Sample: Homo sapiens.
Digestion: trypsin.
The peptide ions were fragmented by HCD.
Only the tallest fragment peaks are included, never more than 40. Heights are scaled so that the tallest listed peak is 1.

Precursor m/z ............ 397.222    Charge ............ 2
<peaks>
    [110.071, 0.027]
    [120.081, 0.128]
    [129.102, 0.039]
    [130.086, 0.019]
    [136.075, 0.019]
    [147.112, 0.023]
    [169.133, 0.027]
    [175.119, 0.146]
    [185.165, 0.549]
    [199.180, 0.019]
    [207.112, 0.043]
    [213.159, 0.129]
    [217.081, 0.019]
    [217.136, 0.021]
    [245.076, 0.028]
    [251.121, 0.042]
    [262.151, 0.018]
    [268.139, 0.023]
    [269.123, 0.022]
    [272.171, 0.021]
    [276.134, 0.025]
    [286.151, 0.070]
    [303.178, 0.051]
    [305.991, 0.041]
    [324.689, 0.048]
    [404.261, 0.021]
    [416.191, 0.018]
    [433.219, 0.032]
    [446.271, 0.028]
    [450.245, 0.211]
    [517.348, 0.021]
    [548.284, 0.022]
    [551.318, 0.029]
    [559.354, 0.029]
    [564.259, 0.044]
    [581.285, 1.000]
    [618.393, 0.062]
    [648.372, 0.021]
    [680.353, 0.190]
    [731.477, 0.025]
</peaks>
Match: LVMFQR
Confidence: 0.99
Modifications: none
Elemental formula: C36H60N10O8S
Share of listed intensity explained: 77%
Cleavages seen: 5 of 5
From protein: Stearoyl-CoA desaturase (SCD, O00767)
Observed mass: 792.429 Da
Explained peaks:
y1 +R: 175.119
y2 +Q: 303.178
y3 +F: 450.245
y4 +M: 581.285
y5 +V: 680.353
b2 +LV: 213.159
y2-17: 286.151
y3-17: 433.219
y4-17: 564.259
a2: 185.165
internal-FQ: 276.134
Imm-F: 120.081